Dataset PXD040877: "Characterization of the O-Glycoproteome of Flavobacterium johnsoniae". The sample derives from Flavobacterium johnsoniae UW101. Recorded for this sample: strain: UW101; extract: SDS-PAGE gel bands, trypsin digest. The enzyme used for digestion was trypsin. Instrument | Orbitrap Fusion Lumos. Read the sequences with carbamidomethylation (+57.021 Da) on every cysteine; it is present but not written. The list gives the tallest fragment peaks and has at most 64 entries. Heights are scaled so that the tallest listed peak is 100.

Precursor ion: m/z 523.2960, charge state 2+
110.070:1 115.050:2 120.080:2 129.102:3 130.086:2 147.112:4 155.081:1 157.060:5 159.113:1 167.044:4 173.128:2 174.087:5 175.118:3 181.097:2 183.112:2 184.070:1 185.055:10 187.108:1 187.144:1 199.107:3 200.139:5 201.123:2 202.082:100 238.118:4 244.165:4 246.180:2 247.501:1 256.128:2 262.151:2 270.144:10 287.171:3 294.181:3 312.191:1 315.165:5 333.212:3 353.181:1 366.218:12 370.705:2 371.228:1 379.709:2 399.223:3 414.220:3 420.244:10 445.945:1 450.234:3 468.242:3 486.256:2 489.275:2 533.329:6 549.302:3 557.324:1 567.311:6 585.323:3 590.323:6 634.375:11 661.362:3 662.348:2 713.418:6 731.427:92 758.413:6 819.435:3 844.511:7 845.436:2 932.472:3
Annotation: 129.102 -> y1-H2O, 130.086 -> y1-NH3, 147.112 -> y1, 159.113 -> int(SV-CO), 173.128 -> int(IS-CO), 174.087 -> a2, 181.097 -> int(PT-H2O), 183.112 -> int(IS-H2O), 184.070 -> b2-H2O, 185.055 -> b2-NH3, 187.108 -> int(SV), 199.107 -> int(PT), 201.123 -> int(IS), 202.082 -> b2, 246.180 -> y2, 287.171 -> a3, 294.181 -> int(IPT-H2O), 312.191 -> int(IPT), 315.165 -> b3, 333.212 -> y3, 366.218 -> y7++, 399.223 -> int(PTIS), 420.244 -> y4, 486.256 -> int(PTISS), 533.329 -> y5, 585.323 -> int(PTISSV), 634.375 -> y6, 713.418 -> y7-H2O, 731.427 -> y7, 844.511 -> y8
Assignment: SNIPTISSVK (0.99)
Monoisotopic mass: 1044.5815 Da
Backbone bonds with an ion: 8 of 9
Organism: Flavobacterium johnsoniae
Order not shown by the fragments: S1-N2